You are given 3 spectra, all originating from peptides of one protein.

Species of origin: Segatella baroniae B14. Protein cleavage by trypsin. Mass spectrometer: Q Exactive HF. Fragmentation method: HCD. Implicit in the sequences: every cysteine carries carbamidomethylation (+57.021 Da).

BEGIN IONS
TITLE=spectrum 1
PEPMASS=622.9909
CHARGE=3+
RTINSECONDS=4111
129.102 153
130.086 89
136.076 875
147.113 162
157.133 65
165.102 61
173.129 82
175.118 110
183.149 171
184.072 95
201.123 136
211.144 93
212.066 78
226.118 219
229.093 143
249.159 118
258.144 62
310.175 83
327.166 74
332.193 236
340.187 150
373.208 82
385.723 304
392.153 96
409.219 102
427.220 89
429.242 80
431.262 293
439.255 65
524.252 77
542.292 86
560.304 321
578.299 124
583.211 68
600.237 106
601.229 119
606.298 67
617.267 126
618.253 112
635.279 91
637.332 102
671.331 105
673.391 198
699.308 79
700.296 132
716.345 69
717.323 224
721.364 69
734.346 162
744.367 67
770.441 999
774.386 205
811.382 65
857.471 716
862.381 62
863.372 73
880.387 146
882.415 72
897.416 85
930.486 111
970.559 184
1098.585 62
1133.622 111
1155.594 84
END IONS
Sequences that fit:
1. NNYGSVVYLSPIEVGQK, confident
Fragment matches: y1-H2O (129.10), y1-NH3 (130.09), imm(Y) (136.08), y1 (147.11), int(LS-CO) (173.13), int(PI-CO) (183.15), int(LS) (201.12), int(PI) (211.14), b2-NH3 (212.07), b2 (229.09), y2-NH3 (258.14), y3 (332.19), int(PIE) (340.19), y7^2+ (385.72), b3 (392.15), int(SPIE) (427.22), y8^2+ (429.24), y4 (431.26), int(PIEV) (439.26), y5-H2O (542.29), y5 (560.30), b6-H2O (617.27), b6-NH3 (618.25), b6 (635.28), y6 (673.39), b7-NH3 (717.32), b7 (734.35), y7 (770.44), y8 (857.47), b8-NH3 (880.39), b8 (897.42), y9 (970.56), y10 (1133.62)

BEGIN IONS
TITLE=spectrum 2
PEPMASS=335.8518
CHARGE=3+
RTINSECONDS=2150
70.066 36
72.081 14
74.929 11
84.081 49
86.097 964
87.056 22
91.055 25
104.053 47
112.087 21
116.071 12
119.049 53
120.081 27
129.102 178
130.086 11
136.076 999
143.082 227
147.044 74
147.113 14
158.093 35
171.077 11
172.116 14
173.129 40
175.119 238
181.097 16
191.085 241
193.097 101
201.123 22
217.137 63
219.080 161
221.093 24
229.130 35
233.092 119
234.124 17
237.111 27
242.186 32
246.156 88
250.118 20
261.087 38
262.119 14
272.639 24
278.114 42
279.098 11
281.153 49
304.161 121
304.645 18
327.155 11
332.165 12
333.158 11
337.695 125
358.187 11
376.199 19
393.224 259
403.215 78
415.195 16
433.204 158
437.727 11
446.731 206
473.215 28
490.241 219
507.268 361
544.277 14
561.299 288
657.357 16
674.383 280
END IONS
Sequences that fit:
1. ISMLKEER, confident
Fragment matches: imm(K-NH3) (84.08), imm(L/I) (86.10), imm(M) (104.05), imm(R-NH3) (112.09), y1-NH3 (158.09), a2 (173.13), y1 (175.12), int(SM-CO) (191.09), b2 (201.12), int(SM) (219.08), int(LK) (242.19), y4-NH3^2+ (272.64), y4^2+ (281.15), y2 (304.16), b3 (332.17), y5^2+ (337.70), y6^2+ (403.22), y3-H2O (415.20), y3 (433.20), y7-H2O^2+ (437.73), y7^2+ (446.73), y4-NH3 (544.28), y4 (561.30), y5-NH3 (657.36), y5 (674.38)

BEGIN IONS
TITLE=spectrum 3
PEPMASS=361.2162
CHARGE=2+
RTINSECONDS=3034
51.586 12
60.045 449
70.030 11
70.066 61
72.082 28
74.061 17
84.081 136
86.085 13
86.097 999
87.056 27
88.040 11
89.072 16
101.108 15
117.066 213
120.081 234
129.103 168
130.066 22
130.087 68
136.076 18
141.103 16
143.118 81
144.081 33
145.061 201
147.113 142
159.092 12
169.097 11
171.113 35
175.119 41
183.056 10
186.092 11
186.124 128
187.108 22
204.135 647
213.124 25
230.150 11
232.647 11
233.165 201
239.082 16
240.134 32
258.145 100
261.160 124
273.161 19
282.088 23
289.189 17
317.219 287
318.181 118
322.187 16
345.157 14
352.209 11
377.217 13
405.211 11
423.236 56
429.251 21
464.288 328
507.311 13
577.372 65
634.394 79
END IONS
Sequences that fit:
1. SGLFIGK, confident
Fragment matches: a1 (60.05), imm(K-NH3) (84.08), imm(L/I) (86.10), imm(K) (101.11), a2 (117.07), imm(F) (120.08), y1-H2O (129.10), y1-NH3 (130.09), int(GL-CO) (143.12), b2 (145.06), y1 (147.11), int(GL) (171.11), y2-H2O (186.12), y2-NH3 (187.11), y2 (204.14), a3 (230.15), y4^2+ (232.65), int(LF-CO) (233.17), b3-H2O (240.13), b3 (258.15), int(LF) (261.16), y5^2+ (289.19), y3 (317.22), int(GLF) (318.18), parent-H2O^2+ (352.21), a4 (377.22), b4 (405.21), y4 (464.29), y5 (577.37), y6 (634.39)

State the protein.
Putative 5-nucleotidase (PBR_1110, D8E020).

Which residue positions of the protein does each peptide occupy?
ISMLKEER (68-75), NNYGSVVYLSPIEVGQK (186-202), SGLFIGK (275-281).

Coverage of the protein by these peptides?
32/289 residues (11%).